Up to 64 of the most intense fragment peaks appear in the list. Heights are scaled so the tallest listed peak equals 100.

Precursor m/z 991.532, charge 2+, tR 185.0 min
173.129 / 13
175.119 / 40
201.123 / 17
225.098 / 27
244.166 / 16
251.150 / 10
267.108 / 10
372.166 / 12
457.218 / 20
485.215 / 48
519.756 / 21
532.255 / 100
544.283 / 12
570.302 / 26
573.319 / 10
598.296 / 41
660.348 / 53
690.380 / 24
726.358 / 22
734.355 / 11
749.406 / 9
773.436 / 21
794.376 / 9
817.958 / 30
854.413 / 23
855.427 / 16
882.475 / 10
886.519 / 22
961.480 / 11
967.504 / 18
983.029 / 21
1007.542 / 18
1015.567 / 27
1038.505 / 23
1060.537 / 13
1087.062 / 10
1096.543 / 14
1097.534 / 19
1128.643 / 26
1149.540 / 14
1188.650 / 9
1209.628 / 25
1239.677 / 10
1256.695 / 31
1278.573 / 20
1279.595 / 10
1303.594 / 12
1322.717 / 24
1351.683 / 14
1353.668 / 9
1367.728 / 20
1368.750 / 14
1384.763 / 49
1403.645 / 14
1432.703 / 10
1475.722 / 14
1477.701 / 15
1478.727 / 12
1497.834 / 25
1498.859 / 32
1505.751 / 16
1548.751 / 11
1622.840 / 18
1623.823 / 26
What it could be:
1. AFEHLQQLELIKPMER	99%
Chemical formula: C89H144N24O25S
Share of listed intensity explained: 58%
Backbone bonds with an ion: 12 of 15
Species: Homo sapiens
Residues the ladder does not order: A1-F2, P13-E15
Assignments: {"y1": 175.119, "HL internal": 251.150, "EH internal": 267.108, "a4": 457.218, "b4": 485.215, "y4": 532.255, "a5": 570.302, "b5": 598.296, "y5": 660.348, "b6": 726.358, "y6": 773.436, "y13++": 817.958, "b7": 854.413, "y14++": 882.475, "y7": 886.519, "b8": 967.504, "precursor-NH3++": 983.029, "y8": 1015.567, "b9": 1096.543, "y9": 1128.643, "b10": 1209.628, "y10-NH3": 1239.677, "y10": 1256.695, "b11": 1322.717, "y11-NH3": 1367.728, "y11": 1384.763, "y12": 1497.834}

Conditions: Organism of origin: Homo sapiens. Sample details: strain: LoVo. The digesting enzyme was trypsin. Which fragmentation method? HCD.